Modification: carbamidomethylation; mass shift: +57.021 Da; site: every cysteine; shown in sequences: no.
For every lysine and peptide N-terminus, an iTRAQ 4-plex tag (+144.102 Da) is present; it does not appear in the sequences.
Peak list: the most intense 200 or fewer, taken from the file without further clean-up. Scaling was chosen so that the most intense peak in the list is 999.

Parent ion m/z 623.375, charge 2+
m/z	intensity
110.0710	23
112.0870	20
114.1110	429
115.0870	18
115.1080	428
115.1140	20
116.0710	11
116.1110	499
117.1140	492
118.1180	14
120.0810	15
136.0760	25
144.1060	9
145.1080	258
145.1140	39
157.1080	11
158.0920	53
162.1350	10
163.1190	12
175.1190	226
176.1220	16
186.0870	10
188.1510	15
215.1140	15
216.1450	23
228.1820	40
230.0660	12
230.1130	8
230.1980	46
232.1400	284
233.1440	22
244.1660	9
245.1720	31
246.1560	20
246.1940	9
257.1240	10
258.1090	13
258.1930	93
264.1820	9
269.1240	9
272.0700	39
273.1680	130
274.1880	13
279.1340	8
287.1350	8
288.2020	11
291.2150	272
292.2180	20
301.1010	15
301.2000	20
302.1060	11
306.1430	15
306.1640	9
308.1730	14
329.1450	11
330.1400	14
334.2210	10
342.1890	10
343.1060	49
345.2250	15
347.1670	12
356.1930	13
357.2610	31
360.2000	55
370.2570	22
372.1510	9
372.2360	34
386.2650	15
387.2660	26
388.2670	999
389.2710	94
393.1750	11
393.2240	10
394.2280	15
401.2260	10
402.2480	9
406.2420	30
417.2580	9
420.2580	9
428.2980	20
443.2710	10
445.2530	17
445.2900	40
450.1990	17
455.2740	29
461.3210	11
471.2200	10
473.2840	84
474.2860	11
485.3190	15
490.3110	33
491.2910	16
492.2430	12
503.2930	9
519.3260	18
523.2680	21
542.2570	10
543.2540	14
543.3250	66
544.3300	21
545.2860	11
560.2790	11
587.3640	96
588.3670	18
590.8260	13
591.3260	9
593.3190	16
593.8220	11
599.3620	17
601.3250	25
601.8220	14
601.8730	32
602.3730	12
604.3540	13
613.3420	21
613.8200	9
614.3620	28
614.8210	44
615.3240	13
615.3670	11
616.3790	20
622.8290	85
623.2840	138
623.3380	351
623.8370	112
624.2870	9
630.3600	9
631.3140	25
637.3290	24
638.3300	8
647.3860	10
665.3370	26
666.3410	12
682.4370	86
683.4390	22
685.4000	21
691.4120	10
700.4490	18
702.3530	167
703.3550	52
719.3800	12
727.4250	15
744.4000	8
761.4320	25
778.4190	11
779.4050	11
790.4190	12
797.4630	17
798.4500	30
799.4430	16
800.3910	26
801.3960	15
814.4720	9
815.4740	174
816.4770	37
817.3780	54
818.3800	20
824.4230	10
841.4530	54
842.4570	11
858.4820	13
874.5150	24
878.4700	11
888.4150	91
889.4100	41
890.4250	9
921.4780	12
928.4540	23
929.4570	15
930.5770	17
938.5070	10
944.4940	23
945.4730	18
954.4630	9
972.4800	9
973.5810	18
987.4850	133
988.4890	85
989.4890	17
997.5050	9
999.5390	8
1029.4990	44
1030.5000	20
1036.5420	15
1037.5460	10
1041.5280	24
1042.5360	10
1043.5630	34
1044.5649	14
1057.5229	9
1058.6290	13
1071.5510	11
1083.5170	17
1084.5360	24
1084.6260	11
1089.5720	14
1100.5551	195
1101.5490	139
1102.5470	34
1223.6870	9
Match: QVLNQIDK
Reliability: 90%
Formula: C49[13C]6H96N14[15N]2O16
Species: Mus musculus
Measured neutral mass: 1244.735 Da
Order taken from the database: none
Labelled peaks:
y1: 291.2150
y2: 406.2420
y3: 519.3260
y4: 647.3860
y5: 761.4320
y6: 874.5150
y7: 973.5810
b1: 273.1680
b2: 372.2360
b3: 485.3190
b4: 599.3620
b5: 727.4250
y1-NH3: 274.1880
y4-NH3: 630.3600
y5-NH3: 744.4000
b7-NH3: 938.5070
a1: 245.1720
intact tag: 145.1080
reporter: 114.1110
reporter: 115.1080
reporter: 115.1140
reporter: 116.1110
reporter: 117.1140
reporter iso1: 118.1180
y1 iso1: 292.2180

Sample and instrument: This one is from Mus musculus. Experimental condition: material: sperm; itraq mix: Cmtm4 knockout and wild type. Protease for the digest: trypsin. Spectra were acquired on Q Exactive.